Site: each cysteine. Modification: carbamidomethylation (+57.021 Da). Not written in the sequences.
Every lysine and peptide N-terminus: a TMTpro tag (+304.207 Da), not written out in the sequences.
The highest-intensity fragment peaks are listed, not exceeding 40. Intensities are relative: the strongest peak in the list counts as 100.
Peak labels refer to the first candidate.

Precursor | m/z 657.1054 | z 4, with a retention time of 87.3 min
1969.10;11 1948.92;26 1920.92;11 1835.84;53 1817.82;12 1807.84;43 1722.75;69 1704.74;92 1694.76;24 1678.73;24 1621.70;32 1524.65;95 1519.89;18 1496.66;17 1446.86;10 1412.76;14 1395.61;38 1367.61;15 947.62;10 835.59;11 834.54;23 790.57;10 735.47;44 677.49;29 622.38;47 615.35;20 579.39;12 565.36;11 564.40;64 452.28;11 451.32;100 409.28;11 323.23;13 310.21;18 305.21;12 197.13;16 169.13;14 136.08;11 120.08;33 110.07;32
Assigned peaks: 451.32 = y(1) +K | 564.40 = y(2) +I | 677.49 = y(3) +L | 790.57 = y(4) +L | 452.28 = b(1) +F | 615.35 = b(2) +Y | 1395.61 = b(8) | 1524.65 = b(9) +E | 1621.70 = b(10) +P | 1722.75 = b(11) +T | 1835.84 = b(12) +L | 1948.92 = b(13) +L | 1704.74 = b(11)-H2O | 1817.82 = b(12)-H2O | 1367.61 = a(8) | 1496.66 = a(9) | 1694.76 = a(11) | 1807.84 = a(12) | 1920.92 = a(13) | 110.07 = imm(H) | 120.08 = imm(F) | 136.08 = imm(Y) | 305.21 = intact tag
Proposed peptide: FYFQCEGHEPTLLLIK and a sodium ion in place of a proton (+21.982 Da), position not fixed by the fragments
Confidence: very likely, 90%
From protein: TBC1 domain family member 24 (Tbc1d24, A0A0G2K5B0)
Protein positions: 382-397
Precursor neutral mass: 2624.392 Da

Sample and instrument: The specimen is from Rattus norvegicus. Recorded for this sample: material: hippocampus; time: young adult (8 weeks old at start); tmt mix: ethanol gavage and water gavage rats; fraction: 14. Proteins were cut into peptides with trypsin. The data come from Q Exactive HF.